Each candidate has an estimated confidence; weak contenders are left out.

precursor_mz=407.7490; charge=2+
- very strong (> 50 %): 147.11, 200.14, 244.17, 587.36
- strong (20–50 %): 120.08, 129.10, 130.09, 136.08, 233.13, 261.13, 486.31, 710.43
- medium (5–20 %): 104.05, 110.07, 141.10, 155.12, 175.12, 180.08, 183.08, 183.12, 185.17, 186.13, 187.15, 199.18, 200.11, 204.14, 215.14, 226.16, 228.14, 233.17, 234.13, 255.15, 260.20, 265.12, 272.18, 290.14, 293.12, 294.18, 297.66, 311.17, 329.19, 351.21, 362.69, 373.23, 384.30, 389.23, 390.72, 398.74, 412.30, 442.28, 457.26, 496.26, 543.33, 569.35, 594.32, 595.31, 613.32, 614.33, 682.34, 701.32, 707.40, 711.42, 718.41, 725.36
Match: NLTLTPR (confidence 99%)
Elemental formula: C35H63N11O11
Precursor error: +15.4 ppm
Cleavages seen: 5 of 6
Measured neutral mass: 813.483 Da
Order taken from the database: N1-L2
Fragment annotation:
* 175.12 = y1+
* 200.14 = a2+
* 228.14 = b2+
* 255.15 = y2-NH3+
* 272.18 = y2+
* 294.18 = y5++
* 311.17 = b3-H2O+
* 329.19 = b3+
* 373.23 = y3+
* 398.74 = precursor-H2O++
* 486.31 = y4+
* 569.35 = y5-H2O+
* 587.36 = y5+

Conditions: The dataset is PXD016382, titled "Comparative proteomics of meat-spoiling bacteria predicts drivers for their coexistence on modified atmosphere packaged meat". Sample conditions: material: bacterial cells; medium: meat simulation medium; time: exponential growth phase. Peptides were generated by digestion with trypsin. Setup: Q Exactive HF-X, HCD.